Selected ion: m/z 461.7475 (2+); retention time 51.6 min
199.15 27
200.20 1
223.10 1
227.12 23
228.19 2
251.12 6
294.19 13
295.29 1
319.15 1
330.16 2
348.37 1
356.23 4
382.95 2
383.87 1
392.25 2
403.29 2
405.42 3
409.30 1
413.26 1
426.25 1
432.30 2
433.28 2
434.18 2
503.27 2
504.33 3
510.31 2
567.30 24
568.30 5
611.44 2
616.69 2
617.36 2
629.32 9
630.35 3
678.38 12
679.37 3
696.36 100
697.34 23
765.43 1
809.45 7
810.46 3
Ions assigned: y2 294.19 | y5 567.30 | y6 696.36 | y7 809.45 | y7++ 405.42 | b2 227.12 | b3 356.23 | b6 629.32 | y6-H2O 678.38 | a2 199.15 | y5 iso1 568.30 | b6 iso1 630.35 | y6 iso1 697.34 | y7 iso1 810.46
Top candidate: LLEGTDFK
Certainty: high, 99%
Elemental formula: C42H67N9O14
Monoisotopic mass: 921.4807 Da
Intensity explained: 84%
Cleavages seen: 4 of 7
Protein match: Protein p97 cilium adhesin (P97, Q601L9)
Organism: Mesomycoplasma hyopneumoniae
Residues whose order the peaks leave open: G4-D6, F7-K8

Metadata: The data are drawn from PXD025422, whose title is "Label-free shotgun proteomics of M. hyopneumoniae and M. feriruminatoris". Species listed for the study: Mesomycoplasma hyopneumoniae 232 and Mycoplasma feriruminatoris. The sample: strain: 232; material: cells; medium: Hayflick medium without glucose with 0.5% sodium pyruvate; time: 48 h growth. The peptides come from proteins digested with trypsin. Instrument = LTQ Orbitrap Velos; fragmentation = CID. Expect fragment mass errors of up to 0.5 m/z.